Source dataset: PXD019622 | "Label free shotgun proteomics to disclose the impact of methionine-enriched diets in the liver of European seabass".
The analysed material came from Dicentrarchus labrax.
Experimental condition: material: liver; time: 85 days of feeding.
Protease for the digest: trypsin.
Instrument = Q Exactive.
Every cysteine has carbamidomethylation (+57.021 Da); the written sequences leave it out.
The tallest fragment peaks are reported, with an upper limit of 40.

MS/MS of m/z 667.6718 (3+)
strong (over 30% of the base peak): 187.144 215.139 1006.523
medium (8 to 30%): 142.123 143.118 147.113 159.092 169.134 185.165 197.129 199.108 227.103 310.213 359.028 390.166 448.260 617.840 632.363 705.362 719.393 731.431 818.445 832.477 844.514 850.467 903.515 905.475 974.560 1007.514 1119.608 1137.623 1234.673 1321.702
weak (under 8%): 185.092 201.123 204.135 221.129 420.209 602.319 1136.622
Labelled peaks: y1 (147.113), y6 (719.393), y7 (832.477), y8 (903.515), y9 (974.560), y10 (1137.623), y11 (1234.673), y11^2 (617.840), y12 (1321.702), b2 (215.139), y10-H2O (1119.608), b2-H2O (197.129), a2 (187.144), int. SP (185.092)
Leading candidate: TLFTGCSPYAALTDDLKK
Estimated probability: 0.99
Elemental formula: C89H141N21O29S
Calculated mass: 1999.9925 Da
Precursor mass error: +0.5 ppm
Explained intensity: 48%
Source protein: Transmembrane protein 38B (tmem38b, A0A8C4GE83)
Precursor neutral mass: 1999.994 Da